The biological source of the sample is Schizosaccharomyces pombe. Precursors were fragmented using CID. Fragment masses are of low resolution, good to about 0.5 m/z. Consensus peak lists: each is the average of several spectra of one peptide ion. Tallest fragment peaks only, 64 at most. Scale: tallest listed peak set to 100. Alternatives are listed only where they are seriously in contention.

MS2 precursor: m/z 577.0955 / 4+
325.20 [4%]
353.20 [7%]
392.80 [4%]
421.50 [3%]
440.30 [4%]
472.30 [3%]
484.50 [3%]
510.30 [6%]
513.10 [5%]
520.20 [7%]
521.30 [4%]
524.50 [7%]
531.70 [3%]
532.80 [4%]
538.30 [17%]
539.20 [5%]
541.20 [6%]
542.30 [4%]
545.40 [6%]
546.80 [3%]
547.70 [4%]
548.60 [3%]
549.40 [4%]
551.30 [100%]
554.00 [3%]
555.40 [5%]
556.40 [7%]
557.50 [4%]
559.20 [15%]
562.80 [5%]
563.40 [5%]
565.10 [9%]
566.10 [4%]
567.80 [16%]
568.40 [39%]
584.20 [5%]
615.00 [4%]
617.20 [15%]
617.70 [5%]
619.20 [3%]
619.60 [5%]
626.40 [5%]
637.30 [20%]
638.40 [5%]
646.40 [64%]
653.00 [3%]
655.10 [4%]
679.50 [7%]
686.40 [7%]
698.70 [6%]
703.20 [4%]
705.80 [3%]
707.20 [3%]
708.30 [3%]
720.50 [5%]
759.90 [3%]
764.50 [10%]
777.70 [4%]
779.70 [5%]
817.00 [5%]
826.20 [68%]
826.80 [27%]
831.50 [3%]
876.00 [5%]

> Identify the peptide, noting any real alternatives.
QAAVSVVPSASALVIKALKEPAR
Match probability: 99%

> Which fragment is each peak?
{"y4": 472.30, "b6-H2O": 538.30, "b6-H2O isotope": 539.20, "y16^3+": 551.30, "b6": 556.40, "y18^3+": 617.20, "b7-H2O": 637.30, "y19^3+": 646.40, "y16^2+": 826.20}

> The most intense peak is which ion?
Assignment for m/z 551.30: y16^3+, i.e. the last 16 residues (PSASALVIKALKEPAR), charge 3+.

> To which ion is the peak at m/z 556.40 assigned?
Assignment for m/z 556.40: b6, i.e. the first 6 residues (QAAVSV), charge 1+.

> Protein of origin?
Large ribosomal subunit protein uL11A (rpl1201, P0CT83), residues 68 to 90; it is shared, with other genes numbering 1.

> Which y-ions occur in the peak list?
y4, y16, y18 and y19.